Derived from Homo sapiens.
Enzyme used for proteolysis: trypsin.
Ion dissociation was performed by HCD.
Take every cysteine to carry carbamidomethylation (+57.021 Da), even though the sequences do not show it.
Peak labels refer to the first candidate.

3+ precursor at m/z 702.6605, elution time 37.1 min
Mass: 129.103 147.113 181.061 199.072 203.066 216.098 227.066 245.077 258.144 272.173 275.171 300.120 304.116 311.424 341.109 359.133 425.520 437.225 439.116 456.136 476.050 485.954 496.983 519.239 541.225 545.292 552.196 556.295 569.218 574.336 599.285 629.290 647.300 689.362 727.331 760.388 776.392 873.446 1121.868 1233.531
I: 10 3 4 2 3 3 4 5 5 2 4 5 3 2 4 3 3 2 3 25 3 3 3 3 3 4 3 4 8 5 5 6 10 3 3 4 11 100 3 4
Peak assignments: 129.10 = y1-H2O, 147.11 = y1, 203.07 = internal-SD, 216.10 = internal-SQ, 227.07 = b2-H2O, 245.08 = b2, 258.14 = y2-NH3, 275.17 = y2, 300.12 = internal-PSD, 304.12 = internal-TSD, 341.11 = b3-H2O, 437.23 = y7^2, 456.14 = b4-H2O, 569.22 = b5-H2O, 574.34 = y4, 599.29 = internal-PSDWI, 689.36 = y5, 776.39 = y6, 873.45 = y7, 1233.53 = b11
Call: EDNDLKTSDSQPSDWIQK
Estimated probability: 90%
Also possible: none found
Molecular formula: C88H136N24O36; Source protein: Leucine-rich repeat-containing protein 31 (LRRC31, Q6UY01); Position in protein: 35-52; Measured neutral mass: 2104.960 Da